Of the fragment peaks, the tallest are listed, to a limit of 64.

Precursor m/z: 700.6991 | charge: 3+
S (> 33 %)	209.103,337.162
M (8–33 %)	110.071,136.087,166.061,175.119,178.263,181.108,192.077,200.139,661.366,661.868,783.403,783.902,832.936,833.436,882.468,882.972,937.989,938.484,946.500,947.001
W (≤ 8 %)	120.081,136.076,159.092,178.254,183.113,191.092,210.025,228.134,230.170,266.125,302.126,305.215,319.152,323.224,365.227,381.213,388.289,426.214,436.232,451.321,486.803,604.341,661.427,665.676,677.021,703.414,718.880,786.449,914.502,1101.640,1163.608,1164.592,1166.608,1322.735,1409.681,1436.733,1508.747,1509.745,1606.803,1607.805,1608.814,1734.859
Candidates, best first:
1. AHQVVEDGYEFFAK(+304.21)R: almost certain
Monoisotopic mass: 2099.0761 Da; Precursor error: -0.3 ppm; Backbone bonds with an ion: 10 of 14; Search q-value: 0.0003; Precursor neutral mass: 2099.075 Da
Explained peaks: 110.071: H immonium | 120.081: F immonium | 136.076: Y immonium | 175.119: y1 | 181.108: a2 | 191.092: b2-H2O | 200.139: int. QV-CO | 209.103: b2 | 228.134: int. QV | 266.125: int. HQ | 305.215: cleaved tag | 319.152: b3-H2O | 337.162: b3 | 436.232: b4 | 486.803: y5^2 | 661.366: y8^2 | 661.427: y3-NH3 | 661.868: y8^2 isotope | 677.021: y14^3 | 718.880: y9^2 | 783.403: y10^2 | 783.902: y10^2 isotope | 832.936: y11^2 | 882.468: y12^2 | 882.972: y12^2 isotope | 937.989: y13-NH3^2 | 938.484: y13-NH3^2 isotope | 946.500: y13^2 | 947.001: y13^2 isotope | 1101.640: y6

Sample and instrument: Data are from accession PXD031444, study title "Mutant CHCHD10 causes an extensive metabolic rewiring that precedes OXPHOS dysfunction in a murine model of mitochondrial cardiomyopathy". Organism of origin: Mus musculus. Conditions of this sample: material: heart. Digested with trypsin. Spectra were acquired by HCD fragmentation; the instrument was Orbitrap Fusion Lumos.